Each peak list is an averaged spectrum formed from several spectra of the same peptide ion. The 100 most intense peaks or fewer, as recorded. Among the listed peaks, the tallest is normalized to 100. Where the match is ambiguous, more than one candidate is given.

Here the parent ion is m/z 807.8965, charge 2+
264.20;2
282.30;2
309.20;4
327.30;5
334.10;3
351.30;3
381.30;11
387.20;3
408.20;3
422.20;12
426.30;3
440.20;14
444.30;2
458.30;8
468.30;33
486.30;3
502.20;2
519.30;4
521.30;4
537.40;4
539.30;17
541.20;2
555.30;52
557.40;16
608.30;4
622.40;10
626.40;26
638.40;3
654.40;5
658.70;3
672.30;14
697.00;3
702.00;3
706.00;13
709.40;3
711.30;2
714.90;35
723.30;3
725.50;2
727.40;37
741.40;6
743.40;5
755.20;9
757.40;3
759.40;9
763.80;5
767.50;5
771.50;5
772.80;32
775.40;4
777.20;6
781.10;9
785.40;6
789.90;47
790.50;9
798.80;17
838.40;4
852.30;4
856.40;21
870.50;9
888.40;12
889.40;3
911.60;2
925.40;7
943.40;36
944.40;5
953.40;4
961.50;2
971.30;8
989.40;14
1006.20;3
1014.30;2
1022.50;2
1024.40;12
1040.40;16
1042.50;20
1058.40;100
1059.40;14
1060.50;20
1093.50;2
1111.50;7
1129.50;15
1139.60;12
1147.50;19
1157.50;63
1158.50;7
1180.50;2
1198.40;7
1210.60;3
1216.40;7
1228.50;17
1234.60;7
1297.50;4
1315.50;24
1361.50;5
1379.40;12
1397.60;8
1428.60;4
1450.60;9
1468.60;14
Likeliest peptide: SVLSAVDSETASSYAK
Estimated probability: 99%
PTMs: none
Source protein: DNA-directed RNA polymerase I subunit rpa1 (rpa1, P15398)
Organism: Schizosaccharomyces pombe
Stretches of unproven order: S1-V2
Annotation: b3-H2O 282.30; y3 381.30; b4 387.20; b5-H2O 440.20; b5 458.30; y4 468.30; b6-H2O 539.30; y5 555.30; b6 557.40; y6-H2O 608.30; y6 626.40; b7-H2O 654.40; b7 672.30; y14-H2O 2+ 706.00; y7-H2O 709.40; y14 2+ 714.90; y7 727.40; b8-H2O 741.40; b8 759.40; precursor-H2O 2+ 798.80; y8-H2O 838.40; y8 856.40; b9 888.40; b9 isotope 889.40; y9-H2O 925.40; y9 943.40; y9 isotope 944.40; a10 961.50; b10 989.40; y10-H2O 1040.40; b11-H2O 1042.50; y10 1058.40; y10 isotope 1059.40; b11 1060.50; b12-H2O 1129.50; b12 1147.50; y11 1157.50; y11 isotope 1158.50; y12-H2O 1210.60; y12 1228.50; b13 1234.60; y13-H2O 1297.50; y13 1315.50; b14 1397.60; y14 1428.60; b15-H2O 1450.60; b15 1468.60

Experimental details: The sample comes from Schizosaccharomyces pombe. Which fragmentation method? CID. MS2 resolution: low (0.5 m/z tolerance).